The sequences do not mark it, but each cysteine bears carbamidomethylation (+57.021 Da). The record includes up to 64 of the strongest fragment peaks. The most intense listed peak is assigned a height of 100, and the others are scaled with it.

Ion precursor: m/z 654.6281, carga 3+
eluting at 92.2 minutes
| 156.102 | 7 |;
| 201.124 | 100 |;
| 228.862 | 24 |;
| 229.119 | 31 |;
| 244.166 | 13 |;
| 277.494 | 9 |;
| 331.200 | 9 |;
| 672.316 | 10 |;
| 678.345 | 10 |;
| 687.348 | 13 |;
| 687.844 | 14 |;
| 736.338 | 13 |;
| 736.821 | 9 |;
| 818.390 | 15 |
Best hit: DIFDPDHLRT[Phospho]PEDSPK
Estimated probability: 80%
Next best: DIFDPDHLRTPEDS[Phospho]PK (10%)
Localization is not certain.
Source protein: Oxidation resistance protein 1 (lmd-3, H2L003) | Measured neutral mass: 1960.862 Da
Peak assignments, taking the likeliest candidate: a2 at 201.124, b2 at 229.119, y14-H3PO4^2 at 818.390, y12-H3PO4^2 iso1 at 687.844, y2 at 244.166, y12^2 at 736.338, y12-H3PO4^2 at 687.348, y6 at 672.316, y3 at 331.200

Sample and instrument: Organism(s): Caenorhabditis elegans. Experimental condition: material: whole animals, neuronal proteins labelled by TurboID; genotype: pan-neuronal pkc-1(A160E) gain of function; pan-neuronal TurboID; time: young adult; extract: streptavidin-enriched proteins, phosphopeptides. The digestion used trypsin. For these measurements the instrument was Q Exactive HF and fragmentation was done by HCD.